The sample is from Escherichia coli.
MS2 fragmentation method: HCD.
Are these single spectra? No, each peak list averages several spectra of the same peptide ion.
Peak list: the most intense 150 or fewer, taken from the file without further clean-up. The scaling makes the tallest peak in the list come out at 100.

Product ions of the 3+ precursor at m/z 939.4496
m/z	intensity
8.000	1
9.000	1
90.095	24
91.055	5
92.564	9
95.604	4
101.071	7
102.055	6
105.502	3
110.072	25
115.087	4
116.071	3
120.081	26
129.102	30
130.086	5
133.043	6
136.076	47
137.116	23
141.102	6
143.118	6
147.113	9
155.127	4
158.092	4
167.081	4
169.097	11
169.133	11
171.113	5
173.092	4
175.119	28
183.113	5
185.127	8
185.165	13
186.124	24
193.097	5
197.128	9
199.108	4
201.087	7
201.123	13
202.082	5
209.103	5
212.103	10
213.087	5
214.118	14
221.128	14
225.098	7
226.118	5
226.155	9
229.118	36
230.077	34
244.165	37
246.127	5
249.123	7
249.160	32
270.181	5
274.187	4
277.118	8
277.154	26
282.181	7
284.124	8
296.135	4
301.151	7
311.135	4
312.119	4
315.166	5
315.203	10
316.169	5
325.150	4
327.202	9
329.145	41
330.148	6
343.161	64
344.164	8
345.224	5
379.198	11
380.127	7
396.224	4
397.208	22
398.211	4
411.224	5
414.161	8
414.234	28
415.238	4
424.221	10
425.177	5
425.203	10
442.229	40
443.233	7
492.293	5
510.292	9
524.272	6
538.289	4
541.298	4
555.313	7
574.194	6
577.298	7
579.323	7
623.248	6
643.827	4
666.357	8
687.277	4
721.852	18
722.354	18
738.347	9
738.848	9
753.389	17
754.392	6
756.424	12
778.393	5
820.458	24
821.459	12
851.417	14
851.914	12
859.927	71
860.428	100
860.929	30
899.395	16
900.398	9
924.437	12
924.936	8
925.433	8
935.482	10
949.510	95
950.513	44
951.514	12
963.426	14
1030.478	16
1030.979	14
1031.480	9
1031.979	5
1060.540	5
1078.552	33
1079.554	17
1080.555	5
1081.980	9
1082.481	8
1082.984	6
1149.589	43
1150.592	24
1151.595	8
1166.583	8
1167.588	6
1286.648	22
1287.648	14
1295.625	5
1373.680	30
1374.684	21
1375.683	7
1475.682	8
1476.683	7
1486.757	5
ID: IDNVLVCPN[Deamidated]SNC[Carbamidomethyl]ISHAEPVSSSFAVR - very likely, 85%; or IDNVLVCPNSN[Deamidated]C[Carbamidomethyl]ISHAEPVSSSFAVR - long shot, 10%
Modifications: deamidation on N9 and carbamidomethylation on C12; Calculated mass: 2815.3269 Da; Backbone bonds with an ion: 20 of 25; From protein: Aspartate carbamoyltransferase regulatory chain (pyrI, P0A7F3); Protein positions: 103-128; Taxon: Escherichia coli; Stretches of unproven order: I1-D2, P8-N9, S10-C12, P18-V19
Peak identities (top candidate): 102.055 -> imm. E, 110.072 -> imm. H, 120.081 -> imm. F, 133.043 -> imm. C(cam), 158.092 -> y1-17, 175.119 -> y1, 201.123 -> a2, 229.118 -> b2, 274.187 -> y2, 296.135 -> internal-SHA, 315.166 -> a3, 316.169 -> internal-LVC, 325.150 -> b3-18, 327.202 -> internal-NVL, 329.145 -> internal-DNV, 330.148 -> internal-DNV+i, 343.161 -> b3, 344.164 -> b3+i, 345.224 -> y3, 397.208 -> internal-AEPV, 398.211 -> internal-AEPV+i, 414.161 -> internal-PN[Deamidated]SN, 414.234 -> a4, 415.238 -> internal-VLVC, 424.221 -> b4-18, 425.177 -> internal-SHAE, 425.203 -> b4-17, 442.229 -> b4, 443.233 -> b4+i, 492.293 -> y4, 538.289 -> b5-17, 555.313 -> b5, 574.194 -> internal-PN[Deamidated]SNC[Carbamidomethyl], 579.323 -> y5, 643.827 -> y12(2+), 666.357 -> y6, 687.277 -> internal-PN[Deamidated]SNC[Carbamidomethyl]I, 753.389 -> y7, 754.392 -> y7+i, 924.437 -> y17(2+), 924.936 -> y17(2+)+i, 925.433 -> y17(2+)+2i, 949.510 -> y9, 950.513 -> y9+i, 951.514 -> y9+2i, 1030.478 -> y19(2+), 1030.979 -> y19(2+)+i, 1031.480 -> y19(2+)+2i, 1031.979 -> y19(2+)+3i, 1060.540 -> y10-18, 1078.552 -> y10, 1079.554 -> y10+i, 1080.555 -> y10+2i, 1081.980 -> y20(2+), 1082.481 -> y20(2+)+i, 1082.984 -> y20(2+)+2i, 1149.589 -> y11, 1150.592 -> y11+i, 1151.595 -> y11+2i, 1286.648 -> y12, 1287.648 -> y12+i, 1373.680 -> y13, 1374.684 -> y13+i, 1375.683 -> y13+2i, 1486.757 -> y14